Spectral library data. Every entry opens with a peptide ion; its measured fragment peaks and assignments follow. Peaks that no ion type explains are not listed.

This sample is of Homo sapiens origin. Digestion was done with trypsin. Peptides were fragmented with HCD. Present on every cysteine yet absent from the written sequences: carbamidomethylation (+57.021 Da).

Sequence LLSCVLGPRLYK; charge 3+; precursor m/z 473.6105
945.587 (36) = y8
846.517 (66) = y7
829.491 (6) = y7-NH3
733.433 (61) = y6
716.406 (5) = y6-NH3
676.411 (15) = y5
653.371 (19) = y11^2
644.363 (5) = y11-H2O^2
596.827 (62) = y10^2
587.822 (3) = y10-H2O^2
553.313 (11) = y9^2
460.219 (7) = internal LSCV
423.763 (5) = y7^2
367.221 (4) = y6^2
361.154 (4) = internal LSC
347.138 (28) = internal SCV
343.142 (7) = internal LSC-H2O
310.175 (5) = y2
260.107 (6) = internal CV
248.069 (57) = internal SC
232.111 (12) = internal CV-CO
227.175 (19) = b2
220.074 (9) = internal SC-CO
201.123 (6) = internal LS
199.180 (100) = a2
173.128 (5) = internal LS-CO
147.112 (24) = y1
136.075 (12) = imm(Y)
133.043 (6) = imm(C(cam))
130.086 (18) = y1-NH3
129.102 (27) = y1-H2O
Reliability: 0.99

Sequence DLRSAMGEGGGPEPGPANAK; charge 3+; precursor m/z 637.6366
1257.531 (6) = b13
1031.452 (37) = b11
1003.457 (8) = a11
974.432 (15) = b10
917.408 (8) = b9
880.443 (9) = y9
860.393 (14) = b8
765.385 (5) = y8-H2O
674.324 (11) = b6
654.356 (100) = y7
557.304 (11) = y6
543.285 (5) = b5
500.280 (10) = y5
440.729 (7) = y9^2
431.724 (7) = y9-H2O^2
327.681 (23) = y7^2
284.124 (9) = internal GPE
244.092 (6) = internal GEG
218.150 (6) = y2
201.123 (21) = a2
147.112 (15) = y1
130.086 (10) = y1-NH3
129.102 (16) = y1-H2O
102.055 (8) = imm(E)
Reliability: 0.99

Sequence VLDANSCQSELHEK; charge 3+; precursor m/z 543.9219
1231.534 (7) = y10
1117.493 (24) = y9
1030.461 (20) = y8
1013.428 (4) = y8-NH3
870.429 (17) = y7
853.406 (14) = y7-NH3
852.418 (5) = y7-H2O
757.336 (4) = y13-NH3^2
742.372 (32) = y6
709.303 (20) = y12^2
700.791 (12) = y12-NH3^2
700.301 (6) = y12-H2O^2
655.342 (8) = y5
651.794 (11) = y11^2
616.271 (15) = y10^2
607.757 (8) = y10-NH3^2
607.268 (5) = y10-H2O^2
559.251 (10) = y9^2
526.297 (15) = y4
515.734 (6) = y8^2
413.214 (28) = y3
388.146 (9) = internal DANS
328.186 (8) = b3
301.115 (12) = internal DAN
300.156 (8) = internal LDA
289.097 (4) = internal CQ
276.155 (15) = y2
273.118 (5) = internal ANS
267.108 (7) = internal HE
258.145 (14) = y2-H2O
251.150 (12) = internal LH
229.118 (14) = internal LD
213.160 (25) = b2
202.082 (7) = internal NS
201.123 (5) = internal LD-CO
187.071 (19) = internal DA
186.087 (7) = internal AN
185.165 (100) = a2
159.076 (16) = internal DA-CO
147.113 (15) = y1
133.043 (8) = imm(C(cam))
130.086 (8) = y1-NH3
129.102 (20) = y1-H2O
110.071 (13) = imm(H)
102.055 (5) = imm(E)
101.071 (9) = imm(Q)
Reliability: 0.99

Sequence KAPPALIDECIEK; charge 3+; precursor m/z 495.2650
906.427 (29) = y7
793.340 (100) = y6
678.304 (24) = y5
578.365 (88) = b6
561.339 (22) = b6-NH3
550.367 (11) = a6
549.266 (15) = y4
465.281 (70) = b5
405.106 (27) = internal DEC
379.234 (16) = internal PPAL
276.155 (12) = y2
266.148 (24) = internal APP
258.144 (18) = y2-H2O
147.112 (48) = y1
133.043 (13) = imm(C(cam))
130.086 (32) = y1-NH3
129.102 (99) = y1-H2O
102.055 (35) = imm(E)
Reliability: 0.99

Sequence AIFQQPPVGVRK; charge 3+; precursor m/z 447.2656
880.536 (20) = y8
863.509 (7) = y8-NH3
752.477 (92) = y7
655.426 (26) = y6
578.335 (12) = y10^2
558.375 (6) = y5
496.289 (12) = y9-NH3^2
459.303 (20) = y4
432.260 (28) = y8-NH3^2
404.191 (13) = internal FQQ
376.742 (33) = y7^2
328.215 (10) = y6^2
276.134 (42) = internal FQ
257.124 (8) = internal QQ
197.129 (4) = internal PV
185.128 (20) = b2
157.133 (100) = a2
147.113 (18) = y1
130.086 (14) = y1-NH3
129.102 (38) = y1-H2O
120.081 (75) = imm(F)
101.071 (13) = imm(Q)
Reliability: 0.99